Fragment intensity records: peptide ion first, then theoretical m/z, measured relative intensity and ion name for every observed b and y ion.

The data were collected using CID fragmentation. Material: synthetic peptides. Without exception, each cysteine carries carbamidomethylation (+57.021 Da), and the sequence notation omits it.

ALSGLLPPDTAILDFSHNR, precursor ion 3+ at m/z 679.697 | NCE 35
272.160 1 b3
289.162 1 y2
329.182 2 b4
388.178 1 y6²⁺
426.221 1 y3
442.266 12 b5
501.262 1 y8²⁺
513.253 1 y4
555.350 27 b6
587.304 1 y10²⁺
652.403 3 b7
660.321 5 y5
693.344 1 y12²⁺
741.870 100 y13²⁺
749.456 1 b8
775.348 1 y6
798.412 72 y14²⁺
854.954 9 y15²⁺
864.483 1 b9
883.465 16 y16²⁺
888.432 1 y7
926.981 51 y17²⁺
965.530 1 b10
983.523 1 y18²⁺
1001.516 1 y8
1036.567 1 b11
1072.553 1 y9
1149.651 1 b12
1173.601 1 y10
1262.735 1 b13
1288.628 1 y11
1377.762 1 b14
1385.681 1 y12
1482.734 1 y13

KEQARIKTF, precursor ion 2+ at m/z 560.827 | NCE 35
166.086 2 y1
229.124 1 b4²⁺
258.145 6 b2
267.134 24 y2
307.174 1 b5²⁺
363.716 1 b6²⁺
368.229 3 y6²⁺
386.203 2 b3
395.229 8 y3
427.764 100 b7²⁺
432.259 4 y7²⁺
457.241 5 b4
478.288 47 b8²⁺
496.780 35 y8²⁺
508.313 6 y4
613.342 9 b5
664.414 8 y5
726.426 27 b6
735.451 16 y6
854.521 43 b7
863.510 46 y7
955.568 1 b8
992.552 48 y8

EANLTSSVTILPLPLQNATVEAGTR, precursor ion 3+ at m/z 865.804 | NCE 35
276.167 1 y2
315.130 15 b3
333.188 2 y3
367.196 2 y7²⁺
404.225 5 y4
428.214 5 b4
523.765 4 y10²⁺
529.262 9 b5
533.268 20 y5
580.307 13 y11²⁺
616.294 4 b6
628.833 46 y12²⁺
632.336 4 y6
685.375 5 y13²⁺
703.326 6 b7
733.384 14 y7
733.902 94 y14²⁺
790.444 100 y15²⁺
802.394 26 b8
804.421 10 y8
897.510 42 y17²⁺
903.442 7 b9
918.464 9 y9
947.044 10 y18²⁺
1016.526 23 b10
1034.076 13 y20²⁺
1046.522 7 y10
1084.600 27 y21²⁺
1129.610 25 b11
1159.607 3 y11
1198.163 9 y23²⁺
1226.663 3 b12
1233.682 6 y24²⁺
1256.659 14 y12
1339.747 11 b13
1369.743 2 y13
1436.800 1 b14
1466.796 12 y14
1579.880 2 y15